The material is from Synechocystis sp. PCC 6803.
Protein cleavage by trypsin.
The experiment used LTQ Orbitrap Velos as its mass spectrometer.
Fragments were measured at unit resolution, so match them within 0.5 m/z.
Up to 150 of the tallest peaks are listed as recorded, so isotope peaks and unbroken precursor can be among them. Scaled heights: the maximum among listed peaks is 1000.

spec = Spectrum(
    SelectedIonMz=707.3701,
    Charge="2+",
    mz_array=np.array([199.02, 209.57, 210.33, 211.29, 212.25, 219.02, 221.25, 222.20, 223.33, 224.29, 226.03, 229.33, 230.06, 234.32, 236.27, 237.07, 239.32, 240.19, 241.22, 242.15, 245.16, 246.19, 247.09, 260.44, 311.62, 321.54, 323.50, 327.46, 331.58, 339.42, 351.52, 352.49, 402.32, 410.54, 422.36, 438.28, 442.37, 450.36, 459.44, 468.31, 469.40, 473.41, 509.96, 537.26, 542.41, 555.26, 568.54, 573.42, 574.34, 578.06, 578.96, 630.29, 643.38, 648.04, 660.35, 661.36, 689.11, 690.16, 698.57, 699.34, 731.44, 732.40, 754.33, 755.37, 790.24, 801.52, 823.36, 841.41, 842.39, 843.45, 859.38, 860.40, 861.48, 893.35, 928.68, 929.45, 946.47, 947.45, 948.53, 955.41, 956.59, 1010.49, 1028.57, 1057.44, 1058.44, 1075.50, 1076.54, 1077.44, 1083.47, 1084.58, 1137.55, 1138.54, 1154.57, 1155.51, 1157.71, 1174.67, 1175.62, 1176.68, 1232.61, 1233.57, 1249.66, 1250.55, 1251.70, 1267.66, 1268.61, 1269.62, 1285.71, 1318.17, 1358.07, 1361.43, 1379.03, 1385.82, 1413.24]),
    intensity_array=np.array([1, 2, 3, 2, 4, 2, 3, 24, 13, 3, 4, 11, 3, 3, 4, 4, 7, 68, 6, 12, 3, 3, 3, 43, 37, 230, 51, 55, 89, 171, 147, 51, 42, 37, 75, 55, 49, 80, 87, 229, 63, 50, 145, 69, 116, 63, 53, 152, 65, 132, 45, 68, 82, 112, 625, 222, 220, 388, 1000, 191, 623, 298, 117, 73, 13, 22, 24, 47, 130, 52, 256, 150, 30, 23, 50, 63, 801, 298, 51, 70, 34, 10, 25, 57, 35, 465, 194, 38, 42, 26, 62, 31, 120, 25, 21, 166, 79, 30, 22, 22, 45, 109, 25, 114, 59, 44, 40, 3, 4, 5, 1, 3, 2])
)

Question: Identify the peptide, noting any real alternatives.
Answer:
1) [Gln->pyro-Glu]-QKVESQASNQALK (very strong)

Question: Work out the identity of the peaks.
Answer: parent-H2O++ at 698.57 | y9+ at 946.47 | y6+ at 660.35 | y7+ at 731.44 | y10+ at 1075.50 | y9+ 13C at 947.45 | y7+ 13C at 732.40 | y8+ at 859.38 | b4+ at 468.31 | y6+ 13C at 661.36 | y10+ 13C at 1076.54 | b3+ at 339.42 | y11+ at 1174.67 | y5+ at 573.42 | y8+ 13C at 860.40 | b11++ at 578.06 | y8-NH3+ at 842.39 | b11+ at 1154.57 | b7+ at 754.33 | b10++ at 542.41 | b12+ at 1267.66 | b12-NH3+ at 1250.55 | y4+ at 459.44 | b4-H2O+ at 450.36 | y11+ 13C at 1175.62 | b7+ 13C at 755.37 | b9+ at 955.41 | b5-H2O+ at 537.26 | b2+ at 240.19 | y5+ 13C at 574.34 | y9-NH3+ at 929.45 | b4+ 13C at 469.40 | b11-NH3+ at 1137.55 | b12+ 13C at 1268.61 | y8-NH3+ 13C at 843.45 | y4-NH3+ at 442.37 | b12-H2O+ at 1249.66 | b10+ at 1083.47 | y12-NH3+ at 1285.71 | b9+ 13C at 956.59 | b11-NH3+ 13C at 1138.54 | b10+ 13C at 1084.58 | b11+ 13C at 1155.51 | b12-NH3+ 13C at 1251.70 | b2-H2O+ at 222.20 | b8-H2O+ at 823.36 | y11-NH3+ at 1157.71

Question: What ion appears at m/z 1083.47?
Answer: The identity of the m/z 1083.47 peak is b10+: the first 10 residues (QKVESQASNQ), charge 1+.